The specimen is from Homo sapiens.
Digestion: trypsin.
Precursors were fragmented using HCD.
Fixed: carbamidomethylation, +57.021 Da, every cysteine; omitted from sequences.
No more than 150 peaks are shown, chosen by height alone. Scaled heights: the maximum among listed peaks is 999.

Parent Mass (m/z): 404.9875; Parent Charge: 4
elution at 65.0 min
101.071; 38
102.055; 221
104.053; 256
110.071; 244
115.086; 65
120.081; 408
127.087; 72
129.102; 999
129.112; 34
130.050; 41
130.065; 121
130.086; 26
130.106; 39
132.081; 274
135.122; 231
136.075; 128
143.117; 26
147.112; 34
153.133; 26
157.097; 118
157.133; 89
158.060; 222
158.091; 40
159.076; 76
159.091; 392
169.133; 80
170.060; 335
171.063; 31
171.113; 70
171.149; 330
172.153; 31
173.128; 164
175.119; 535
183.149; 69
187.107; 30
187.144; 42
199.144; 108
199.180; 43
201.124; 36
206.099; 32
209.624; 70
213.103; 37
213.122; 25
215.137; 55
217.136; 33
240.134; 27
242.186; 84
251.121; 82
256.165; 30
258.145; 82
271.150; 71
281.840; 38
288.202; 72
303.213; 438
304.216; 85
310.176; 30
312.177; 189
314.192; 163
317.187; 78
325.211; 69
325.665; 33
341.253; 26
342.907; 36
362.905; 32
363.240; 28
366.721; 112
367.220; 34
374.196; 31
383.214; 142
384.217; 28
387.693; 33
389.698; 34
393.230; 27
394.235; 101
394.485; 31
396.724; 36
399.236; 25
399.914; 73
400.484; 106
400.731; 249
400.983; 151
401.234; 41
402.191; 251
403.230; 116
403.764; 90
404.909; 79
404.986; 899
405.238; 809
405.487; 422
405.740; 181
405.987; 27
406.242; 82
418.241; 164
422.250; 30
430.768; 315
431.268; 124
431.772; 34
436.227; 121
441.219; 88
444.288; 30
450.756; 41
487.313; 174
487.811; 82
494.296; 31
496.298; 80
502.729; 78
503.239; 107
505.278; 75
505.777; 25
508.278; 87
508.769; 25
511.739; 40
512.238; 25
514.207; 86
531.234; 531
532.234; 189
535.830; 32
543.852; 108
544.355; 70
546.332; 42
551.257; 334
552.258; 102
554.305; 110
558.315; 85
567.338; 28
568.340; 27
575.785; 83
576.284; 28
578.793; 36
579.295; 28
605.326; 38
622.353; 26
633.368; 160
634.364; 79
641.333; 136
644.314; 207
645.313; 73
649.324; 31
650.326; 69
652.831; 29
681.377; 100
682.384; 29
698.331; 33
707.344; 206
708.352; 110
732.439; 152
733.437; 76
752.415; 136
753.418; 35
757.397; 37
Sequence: [Carbamyl]-RAMELLKVSKDKR
How sure: confident, 99%
Other candidates: none
Modifications: carbamylation on the N-terminus
Molecular formula: C68H125N23O20S
Calculated monoisotopic mass: 1615.9192 Da
Mass error: +1.0 ppm
Source protein: Large ribosomal subunit protein eL36 (RPL36, Q9Y3U8)
Identified fragments:
  102.055 imm. E
  104.053 imm. M
  129.112 imm. R
  158.091 y1-NH3
  175.119 y1
  209.624 y3^2
  271.150 b2
  303.213 y2
  304.216 y2 isotope
  317.187 y5^2
  325.211 y8^3
  341.253 int(LKV)
  362.905 y9^3
  363.240 y9^3 isotope
  366.721 y6^2
  367.220 y6^2 isotope
  374.196 a3
  400.484 parent-H2O^4
  400.731 parent-NH3^4
  400.983 parent-NH3^4 isotope
  401.234 parent-NH3^4 2nd isotope
  402.191 b3
  404.986 parent^4
  405.238 parent^4 isotope
  405.487 parent^4 2nd isotope
  405.740 parent^4 3rd isotope
  418.241 y3
  422.250 y7-NH3^2
  430.768 y7^2
  431.268 y7^2 isotope
  431.772 y7^2 2nd isotope
  487.313 y8^2
  487.811 y8^2 isotope
  503.239 a4
  514.207 b4-NH3
  531.234 b4
  532.234 b4 isotope
  543.852 y9^2
  544.355 y9^2 isotope
  546.332 y4
  633.368 y5
  644.314 b5
  645.313 b5 isotope
  732.439 y6
  733.437 y6 isotope
  757.397 b6